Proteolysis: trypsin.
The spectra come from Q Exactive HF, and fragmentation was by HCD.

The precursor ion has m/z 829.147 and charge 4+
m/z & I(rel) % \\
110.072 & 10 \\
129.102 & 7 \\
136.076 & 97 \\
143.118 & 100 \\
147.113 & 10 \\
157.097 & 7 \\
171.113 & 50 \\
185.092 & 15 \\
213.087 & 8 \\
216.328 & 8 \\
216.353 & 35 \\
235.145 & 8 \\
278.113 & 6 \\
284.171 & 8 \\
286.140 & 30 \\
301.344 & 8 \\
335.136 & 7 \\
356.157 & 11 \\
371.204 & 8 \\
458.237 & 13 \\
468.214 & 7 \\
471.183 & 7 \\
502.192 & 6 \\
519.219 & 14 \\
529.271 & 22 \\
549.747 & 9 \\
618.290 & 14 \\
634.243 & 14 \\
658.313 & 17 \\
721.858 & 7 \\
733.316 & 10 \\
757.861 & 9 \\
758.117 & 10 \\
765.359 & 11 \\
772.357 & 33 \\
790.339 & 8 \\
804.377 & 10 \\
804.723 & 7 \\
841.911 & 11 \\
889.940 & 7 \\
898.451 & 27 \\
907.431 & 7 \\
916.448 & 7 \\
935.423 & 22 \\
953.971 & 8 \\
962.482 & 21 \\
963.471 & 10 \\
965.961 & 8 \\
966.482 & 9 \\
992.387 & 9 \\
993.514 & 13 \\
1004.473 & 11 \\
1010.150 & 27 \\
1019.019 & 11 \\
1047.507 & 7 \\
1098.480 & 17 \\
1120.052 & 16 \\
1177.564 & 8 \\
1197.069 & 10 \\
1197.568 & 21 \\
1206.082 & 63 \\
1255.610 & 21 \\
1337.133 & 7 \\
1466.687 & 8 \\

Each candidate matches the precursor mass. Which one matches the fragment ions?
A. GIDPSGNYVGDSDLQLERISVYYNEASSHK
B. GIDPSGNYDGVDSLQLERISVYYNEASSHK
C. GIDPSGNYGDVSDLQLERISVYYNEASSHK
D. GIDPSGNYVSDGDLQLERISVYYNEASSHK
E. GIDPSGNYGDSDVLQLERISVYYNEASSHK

GIDPSGNYVGDSDLQLERISVYYNEASSHK, option A. Matching the b and y ions to the spectrum gives 25 for A, 22 for B, 22 for C, 23 for D and 21 for E.

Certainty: almost certain
Assigned peaks:
110.07 → immonium H
129.10 → y1-H2O
136.08 → immonium Y
143.12 → a2
147.11 → y1
157.10 → int(VG)
171.11 → b2
185.09 → int(PS)
213.09 → int(DP)
278.11 → int(NY)
284.17 → y2
286.14 → b3
335.14 → int(GNY)
356.16 → int(PSGN)
371.20 → y3
458.24 → y4
468.21 → y8 2+
519.22 → int(PSGNY)
529.27 → y5
549.75 → y9 2+
618.29 → int(PSGNYV)
658.31 → y6
757.86 → y27 4+
758.12 → y27 4+ isotope
772.36 → y7
804.38 → y21 3+
841.91 → y14 2+
889.94 → y15-NH3 2+
898.45 → y15 2+
935.42 → y8
953.97 → y16-NH3 2+
962.48 → y16 2+
1010.15 → y27 3+
1019.02 → y17 2+
1098.48 → y9
1120.05 → y19 2+
1177.56 → y20 2+
1197.07 → y21-H2O 2+
1197.57 → y10
1206.08 → y21 2+
1255.61 → y22 2+
1337.13 → y23 2+